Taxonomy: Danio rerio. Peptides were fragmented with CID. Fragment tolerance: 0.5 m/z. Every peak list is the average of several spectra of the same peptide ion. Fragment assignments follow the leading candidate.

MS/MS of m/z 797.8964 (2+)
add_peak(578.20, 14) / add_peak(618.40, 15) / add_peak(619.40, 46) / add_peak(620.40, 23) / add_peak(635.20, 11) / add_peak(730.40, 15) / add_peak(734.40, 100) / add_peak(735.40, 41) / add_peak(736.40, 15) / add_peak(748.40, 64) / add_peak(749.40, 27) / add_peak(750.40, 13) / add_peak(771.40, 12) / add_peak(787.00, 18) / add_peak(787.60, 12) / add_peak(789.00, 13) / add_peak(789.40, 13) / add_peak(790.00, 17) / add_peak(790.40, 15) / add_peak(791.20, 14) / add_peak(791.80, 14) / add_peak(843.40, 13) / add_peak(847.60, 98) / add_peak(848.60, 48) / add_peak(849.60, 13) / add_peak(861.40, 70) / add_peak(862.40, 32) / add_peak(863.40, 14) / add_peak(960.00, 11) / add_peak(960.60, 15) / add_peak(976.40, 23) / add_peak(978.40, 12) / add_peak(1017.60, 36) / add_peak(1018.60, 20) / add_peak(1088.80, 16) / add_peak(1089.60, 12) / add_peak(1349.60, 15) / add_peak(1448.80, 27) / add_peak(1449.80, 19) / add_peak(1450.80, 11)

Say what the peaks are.
619.40 -> y5; 734.40 -> y6; 847.60 -> y7; 960.60 -> y8; 1017.60 -> y9; 1088.80 -> y10; 578.20 -> b5; 635.20 -> b6; 748.40 -> b7; 861.40 -> b8; 976.40 -> b9; 1349.60 -> b12; 1448.80 -> b13; 730.40 -> b7-H2O; 843.40 -> b8-H2O; 789.00 -> p-H2O++; 620.40 -> y5 iso1; 735.40 -> y6 iso1; 749.40 -> b7 iso1; 848.60 -> y7 iso1; 862.40 -> b8 iso1; 1018.60 -> y9 iso1; 1449.80 -> b13 iso1

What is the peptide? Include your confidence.
DMMEAGILDPYLVK (99%)

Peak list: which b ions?
b5, b6, b7, b8, b9, b12 and b13.

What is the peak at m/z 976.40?
m/z 976.40 is labelled b9, which refers to the first 9 residues (DMMEAGILD), charge 1+.

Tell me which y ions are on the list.
y5, y6, y7, y8, y9 and y10.